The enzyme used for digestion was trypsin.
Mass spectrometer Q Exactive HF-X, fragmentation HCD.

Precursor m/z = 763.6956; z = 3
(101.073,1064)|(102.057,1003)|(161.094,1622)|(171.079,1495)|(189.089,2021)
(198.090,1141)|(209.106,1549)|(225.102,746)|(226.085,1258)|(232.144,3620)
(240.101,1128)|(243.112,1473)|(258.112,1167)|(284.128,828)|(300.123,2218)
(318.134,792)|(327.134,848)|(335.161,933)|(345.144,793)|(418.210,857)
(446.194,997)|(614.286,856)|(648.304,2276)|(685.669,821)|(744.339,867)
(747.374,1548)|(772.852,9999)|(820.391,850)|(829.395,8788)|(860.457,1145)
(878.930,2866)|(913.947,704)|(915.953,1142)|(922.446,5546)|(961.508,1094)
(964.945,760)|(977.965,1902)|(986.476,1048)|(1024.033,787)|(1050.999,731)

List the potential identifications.
TSEQSVIGC[+57.0215]NDHTLVTEADGR - very high, 99%

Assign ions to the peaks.
232.144 (y2), 418.210 (y4), 648.304 (y6), 747.374 (y7), 860.457 (y8), 961.508 (y9), 744.339 (y13++), 772.852 (y14++), 829.395 (y15++), 878.930 (y16++), 922.446 (y17++), 986.476 (y18++), 1050.999 (y19++), 189.089 (b2), 318.134 (b3), 446.194 (b4), 820.391 (y15-H2O++), 977.965 (y18-NH3++), 171.079 (b2-H2O), 300.123 (b3-H2O), 614.286 (b6-H2O), 161.094 (a2), 240.101 (int. EQ-H2O), 258.112 (int. EQ), 327.134 (int. SEQ-H2O), 345.144 (int. SEQ), 101.073 (Q immonium), 102.057 (E immonium)

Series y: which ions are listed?
y2, y4, y6, y7, y8, y9, y13, y14, y15, y16, y17, y18 and y19.

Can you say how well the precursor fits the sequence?
Computed m/z 763.6852, giving +13.6 ppm error.

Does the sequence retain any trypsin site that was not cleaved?
Missed sites: 0.